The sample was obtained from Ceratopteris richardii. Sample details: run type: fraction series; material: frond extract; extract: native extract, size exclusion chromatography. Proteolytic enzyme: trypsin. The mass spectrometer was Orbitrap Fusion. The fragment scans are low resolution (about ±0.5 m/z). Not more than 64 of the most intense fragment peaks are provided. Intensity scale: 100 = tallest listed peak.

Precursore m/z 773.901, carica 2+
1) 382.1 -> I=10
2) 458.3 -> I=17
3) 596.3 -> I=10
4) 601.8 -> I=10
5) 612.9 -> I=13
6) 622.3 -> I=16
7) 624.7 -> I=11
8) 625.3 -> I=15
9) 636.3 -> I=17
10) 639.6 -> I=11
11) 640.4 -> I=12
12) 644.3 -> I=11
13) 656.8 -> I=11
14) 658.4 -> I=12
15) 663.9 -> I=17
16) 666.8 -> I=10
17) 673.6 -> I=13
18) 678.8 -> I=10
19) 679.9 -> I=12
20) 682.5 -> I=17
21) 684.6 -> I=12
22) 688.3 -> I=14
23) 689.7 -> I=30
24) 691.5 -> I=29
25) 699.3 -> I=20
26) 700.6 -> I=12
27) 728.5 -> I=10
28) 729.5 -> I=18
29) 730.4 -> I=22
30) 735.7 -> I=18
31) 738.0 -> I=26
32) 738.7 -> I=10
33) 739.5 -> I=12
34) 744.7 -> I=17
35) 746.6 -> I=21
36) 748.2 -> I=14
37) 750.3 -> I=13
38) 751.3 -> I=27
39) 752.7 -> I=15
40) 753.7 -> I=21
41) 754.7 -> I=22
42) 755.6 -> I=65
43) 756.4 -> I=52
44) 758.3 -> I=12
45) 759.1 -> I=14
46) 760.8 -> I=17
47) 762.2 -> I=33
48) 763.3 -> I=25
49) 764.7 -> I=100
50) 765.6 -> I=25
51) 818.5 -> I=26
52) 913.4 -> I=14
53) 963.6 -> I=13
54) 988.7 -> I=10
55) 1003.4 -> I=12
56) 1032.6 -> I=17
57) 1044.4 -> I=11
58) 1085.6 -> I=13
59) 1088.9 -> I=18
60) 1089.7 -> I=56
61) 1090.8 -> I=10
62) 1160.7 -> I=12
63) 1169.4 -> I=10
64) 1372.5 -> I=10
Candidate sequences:
#1 IGDTAGTLENIVESK (prob. 0.90)
Formula: C65H111N17O26
Share of listed intensity explained: 22%
Bond coverage: 5 of 14
Neutral mass: 1545.787 Da
Order taken from the database: I1-T4, T7-L8, E9-I11, V12-K15
Assigned peaks: 818.5 is y7 | 1032.6 is y9 | 1089.7 is y10 | 1160.7 is y11 | 458.3 is b5 | 729.5 is b8 | 1085.6 is b11 | 764.7 is p-H2O++ | 1090.8 is y10 13C